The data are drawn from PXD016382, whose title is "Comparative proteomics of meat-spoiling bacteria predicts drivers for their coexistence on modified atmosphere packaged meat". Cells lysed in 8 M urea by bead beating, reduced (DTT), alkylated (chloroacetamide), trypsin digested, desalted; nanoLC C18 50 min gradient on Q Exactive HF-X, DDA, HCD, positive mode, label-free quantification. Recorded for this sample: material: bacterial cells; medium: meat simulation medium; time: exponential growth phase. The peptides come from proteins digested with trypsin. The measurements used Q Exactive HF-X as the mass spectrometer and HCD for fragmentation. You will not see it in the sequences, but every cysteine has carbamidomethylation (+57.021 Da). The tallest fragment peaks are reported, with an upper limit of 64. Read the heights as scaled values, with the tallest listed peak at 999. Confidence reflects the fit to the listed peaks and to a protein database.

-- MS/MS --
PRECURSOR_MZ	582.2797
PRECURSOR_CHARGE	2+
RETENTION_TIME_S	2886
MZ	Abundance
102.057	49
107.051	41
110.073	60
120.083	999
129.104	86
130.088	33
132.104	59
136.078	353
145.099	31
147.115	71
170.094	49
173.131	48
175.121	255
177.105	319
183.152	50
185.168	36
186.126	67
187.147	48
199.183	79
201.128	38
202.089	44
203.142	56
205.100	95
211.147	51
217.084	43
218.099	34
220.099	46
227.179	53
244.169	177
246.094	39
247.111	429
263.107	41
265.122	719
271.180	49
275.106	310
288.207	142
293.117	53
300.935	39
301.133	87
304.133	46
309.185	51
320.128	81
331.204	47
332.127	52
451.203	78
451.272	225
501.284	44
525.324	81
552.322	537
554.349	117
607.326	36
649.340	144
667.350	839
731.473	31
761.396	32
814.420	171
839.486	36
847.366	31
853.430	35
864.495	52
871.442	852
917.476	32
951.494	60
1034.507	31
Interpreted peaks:
- 102.057: a1
- 120.083: imm. F
- 136.078: imm. Y
- 175.121: y1
- 177.105: internal GF-CO
- 205.100: internal GF
- 217.084: internal DT
- 263.107: internal FD
- 265.122: a2
- 271.180: y2-NH3
- 275.106: b2-H2O
- 288.207: y2
- 293.117: b2
- 320.128: internal GFD
- 332.127: b3-H2O
- 451.272: y3
- 552.322: y4
- 649.340: y5-H2O
- 667.350: y5
- 814.420: y6
- 853.430: y7-H2O
- 871.442: y7
- 1034.507: y8
Top hit: EYGFDTYIR
Confidence: 99%
Alternative assignments: n/a
Calculated mass: 1162.5295 Da | Precursor error: +13.2 ppm | Source protein: Ribonuclease 3 (rnc, A0AAW9KB63) | Protein positions: 94-102 | Species: Carnobacterium maltaromaticum | Order taken from the database: none